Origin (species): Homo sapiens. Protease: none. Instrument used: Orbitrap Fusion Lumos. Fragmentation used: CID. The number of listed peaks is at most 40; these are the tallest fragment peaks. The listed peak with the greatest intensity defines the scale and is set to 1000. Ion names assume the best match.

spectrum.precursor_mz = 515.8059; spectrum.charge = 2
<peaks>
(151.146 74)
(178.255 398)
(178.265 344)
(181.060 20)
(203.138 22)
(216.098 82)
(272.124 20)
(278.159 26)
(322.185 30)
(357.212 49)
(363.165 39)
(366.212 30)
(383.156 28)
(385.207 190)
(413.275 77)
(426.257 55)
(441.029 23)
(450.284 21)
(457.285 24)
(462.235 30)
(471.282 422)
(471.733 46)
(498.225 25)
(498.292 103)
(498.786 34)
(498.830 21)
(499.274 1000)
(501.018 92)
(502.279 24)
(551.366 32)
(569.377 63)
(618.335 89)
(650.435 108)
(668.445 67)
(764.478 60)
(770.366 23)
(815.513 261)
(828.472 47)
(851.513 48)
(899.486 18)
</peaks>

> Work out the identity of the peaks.
203.138 (y2); 413.275 (y4); 569.377 (y5); 668.445 (y6); 815.513 (y7); 216.098 (b2); 363.165 (b3); 462.235 (b4); 618.335 (b5); 828.472 (b7); 471.282 (b8²⁺)

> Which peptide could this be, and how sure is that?
SQFVRPLIA (confidence 99%)

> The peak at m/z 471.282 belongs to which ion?
m/z 471.282 represents b8²⁺, namely the first 8 residues (SQFVRPLI), charge 2+.